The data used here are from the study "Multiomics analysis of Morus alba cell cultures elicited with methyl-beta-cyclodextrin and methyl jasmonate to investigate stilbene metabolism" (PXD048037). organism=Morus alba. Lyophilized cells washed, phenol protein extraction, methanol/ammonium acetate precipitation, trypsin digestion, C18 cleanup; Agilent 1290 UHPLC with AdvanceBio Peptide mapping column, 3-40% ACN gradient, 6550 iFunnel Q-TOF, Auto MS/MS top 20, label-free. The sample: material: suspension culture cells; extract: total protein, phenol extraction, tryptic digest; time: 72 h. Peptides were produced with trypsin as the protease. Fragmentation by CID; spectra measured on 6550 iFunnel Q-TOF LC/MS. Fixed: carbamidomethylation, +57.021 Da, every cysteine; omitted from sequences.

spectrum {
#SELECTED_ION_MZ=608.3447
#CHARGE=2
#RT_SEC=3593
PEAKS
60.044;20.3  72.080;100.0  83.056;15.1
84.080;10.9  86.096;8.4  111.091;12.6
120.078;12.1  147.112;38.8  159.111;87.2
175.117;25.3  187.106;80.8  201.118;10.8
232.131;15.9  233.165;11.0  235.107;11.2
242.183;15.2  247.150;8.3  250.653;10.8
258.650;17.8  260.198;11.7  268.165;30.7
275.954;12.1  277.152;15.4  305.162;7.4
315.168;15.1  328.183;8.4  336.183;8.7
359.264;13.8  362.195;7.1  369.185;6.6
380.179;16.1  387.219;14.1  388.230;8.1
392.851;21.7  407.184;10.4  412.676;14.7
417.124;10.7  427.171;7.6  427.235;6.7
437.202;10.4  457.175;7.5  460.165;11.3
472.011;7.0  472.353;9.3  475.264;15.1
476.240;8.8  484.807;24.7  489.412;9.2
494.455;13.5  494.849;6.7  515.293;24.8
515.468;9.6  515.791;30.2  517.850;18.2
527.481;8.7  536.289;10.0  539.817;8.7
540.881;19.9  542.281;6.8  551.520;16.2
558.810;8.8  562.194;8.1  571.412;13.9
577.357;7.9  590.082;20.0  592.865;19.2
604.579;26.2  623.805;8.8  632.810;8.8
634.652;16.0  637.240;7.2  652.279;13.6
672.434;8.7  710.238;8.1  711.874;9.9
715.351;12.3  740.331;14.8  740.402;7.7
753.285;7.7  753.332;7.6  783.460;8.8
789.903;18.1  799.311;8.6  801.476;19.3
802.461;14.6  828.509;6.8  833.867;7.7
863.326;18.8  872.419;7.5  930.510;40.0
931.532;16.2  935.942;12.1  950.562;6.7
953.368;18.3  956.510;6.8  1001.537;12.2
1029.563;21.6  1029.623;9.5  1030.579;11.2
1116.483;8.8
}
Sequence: VSVEDDVLVIK [high, 99%]
Mods: none
Precursor error: -0.8 ppm
Intensity explained: 39%
Order taken from the database: none
Matched peaks: 60.044 S immonium; 72.080 V immonium; 84.080 K-17 immonium; 86.096 L/I immonium; 147.112 y1; 159.111 a2; 187.106 b2; 242.183 y2-18; 260.198 y2; 268.165 b3-18; 328.183 internal DVL; 359.264 y3; 472.353 y4; 515.293 y9^2; 515.791 y9^2 13C; 558.810 y10^2; 571.412 y5; 783.460 y7-18; 801.476 y7; 930.510 y8; 956.510 b9; 1029.563 y9